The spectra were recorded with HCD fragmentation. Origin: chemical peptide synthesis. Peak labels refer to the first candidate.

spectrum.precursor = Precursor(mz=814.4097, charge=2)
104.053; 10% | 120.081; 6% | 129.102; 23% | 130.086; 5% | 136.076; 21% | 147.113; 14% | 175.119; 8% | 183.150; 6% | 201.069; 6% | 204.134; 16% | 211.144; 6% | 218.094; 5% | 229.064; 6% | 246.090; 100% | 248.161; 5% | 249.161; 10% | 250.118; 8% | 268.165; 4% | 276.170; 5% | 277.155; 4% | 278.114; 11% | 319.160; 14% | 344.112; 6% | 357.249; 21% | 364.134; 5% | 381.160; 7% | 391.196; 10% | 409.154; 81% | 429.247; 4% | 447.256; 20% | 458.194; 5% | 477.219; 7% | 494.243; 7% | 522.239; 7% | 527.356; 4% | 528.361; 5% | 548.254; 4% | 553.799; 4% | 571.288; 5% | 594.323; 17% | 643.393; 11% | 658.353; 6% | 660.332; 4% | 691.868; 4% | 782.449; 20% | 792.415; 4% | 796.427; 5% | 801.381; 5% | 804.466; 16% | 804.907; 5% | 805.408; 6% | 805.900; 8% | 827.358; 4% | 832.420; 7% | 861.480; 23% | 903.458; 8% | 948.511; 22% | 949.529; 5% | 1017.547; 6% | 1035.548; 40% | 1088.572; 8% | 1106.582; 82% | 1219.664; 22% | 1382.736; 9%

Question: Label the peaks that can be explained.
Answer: y1 147.113 | y2 204.134 | y3 319.160 | y4 447.256 | y5 594.323 | y7 804.466 | y8 861.480 | y9 948.511 | y10 1035.548 | y11 1106.582 | y11²⁺ 553.799 | y12 1219.664 | y13 1382.736 | y13²⁺ 691.868 | b2 246.090 | b3 409.154 | b4 522.239 | y1-H2O 129.102 | y1-NH3 130.086 | y4-H2O 429.247 | y11-H2O 1088.572 | b2-NH3 229.064 | a2 218.094 | a3 381.160 | a4 494.243 | p-H2O²⁺ 805.408 | p-NH3²⁺ 805.900 | internal-PL-CO 183.150 | internal-PL 211.144 | internal-YI-CO 249.161 | internal-NY-CO 250.118 | internal-GPL 268.165 | internal-FK 276.170 | internal-YI 277.155 | internal-NY 278.114 | internal-NYI 391.196 | internal-PLFKDG 658.353 | imm M 104.053 | imm F 120.081 | imm Y 136.076

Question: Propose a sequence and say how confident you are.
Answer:
- MNYIASSGPLFKDGK	0.99